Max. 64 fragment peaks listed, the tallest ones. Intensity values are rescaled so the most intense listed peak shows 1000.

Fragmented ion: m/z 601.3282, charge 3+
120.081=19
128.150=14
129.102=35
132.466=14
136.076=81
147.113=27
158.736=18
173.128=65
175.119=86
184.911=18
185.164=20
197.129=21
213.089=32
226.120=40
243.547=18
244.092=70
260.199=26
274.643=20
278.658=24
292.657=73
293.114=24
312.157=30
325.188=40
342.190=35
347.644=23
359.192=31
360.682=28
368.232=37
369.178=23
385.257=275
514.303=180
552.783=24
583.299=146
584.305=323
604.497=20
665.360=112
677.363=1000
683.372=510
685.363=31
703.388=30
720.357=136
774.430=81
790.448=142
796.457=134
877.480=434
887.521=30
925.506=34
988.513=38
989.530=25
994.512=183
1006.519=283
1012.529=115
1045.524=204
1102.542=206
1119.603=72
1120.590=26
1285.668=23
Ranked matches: {"KETPQVIESIYEPLR": 0.99}
Molecular formula: C81H132N20O26; Mass error: +0.3 ppm; Share of listed intensity explained: 74%; Bonds covered: 10 of 14; Protein: Nesprin-1-like isoform X1 (LOC113497210, A0A7E5VVT2); Neutral mass: 1800.963 Da; Stretches of unproven order: K1-T3, P4-Q5, P13-L14
Explained peaks:
120.081=19 "unknown"
128.150=14 "unknown"
129.102=35 "unknown"
132.466=14 "unknown"
136.076=81 "immonium Y"
147.113=27 "unknown"
158.736=18 "unknown"
173.128=65 "unknown"
175.119=86 "y1"
184.911=18 "unknown"
185.164=20 "unknown"
197.129=21 "unknown"
213.089=32 "unknown"
226.120=40 "internal PQ"
243.547=18 "unknown"
244.092=70 "unknown"
260.199=26 "unknown"
274.643=20 "unknown"
278.658=24 "unknown"
292.657=73 "b5++"
293.114=24 "internal YE"
312.157=30 "unknown"
325.188=40 "internal PQV"
342.190=35 "b6++"
347.644=23 "unknown"
359.192=31 "b3"
360.682=28 "unknown"
368.232=37 "y3-NH3"
369.178=23 "unknown"
385.257=275 "y3"
514.303=180 "y4"
552.783=24 "unknown"
583.299=146 "unknown"
584.305=323 "b5"
604.497=20 "unknown"
665.360=112 "b6-H2O"
677.363=1000 "y5"
683.372=510 "b6"
685.363=31 "unknown"
703.388=30 "unknown"
720.357=136 "unknown"
774.430=81 "unknown"
790.448=142 "y6"
796.457=134 "b7"
877.480=434 "y7"
887.521=30 "unknown"
925.506=34 "b8"
988.513=38 "y8-H2O"
989.530=25 "unknown"
994.512=183 "b9-H2O"
1006.519=283 "y8"
1012.529=115 "b9"
1045.524=204 "unknown"
1102.542=206 "unknown"
1119.603=72 "y9"
1120.590=26 "unknown"
1285.668=23 "unknown"

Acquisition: The study's record names Spodoptera frugiperda and Trichoplusia ni. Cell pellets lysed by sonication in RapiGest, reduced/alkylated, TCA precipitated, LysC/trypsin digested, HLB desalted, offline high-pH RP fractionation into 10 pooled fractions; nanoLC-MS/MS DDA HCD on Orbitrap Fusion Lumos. Experimental condition: strain: High Five; material: cells; extract: tryptic peptides, high pH reversed-phase prefractionated; method: MaxQuant Andromeda peak list, HCD FTMS. The protein sample was treated with trypsin for digestion. Processing: isotope clusters collapsed and converted to charge 1; other peaks left as measured.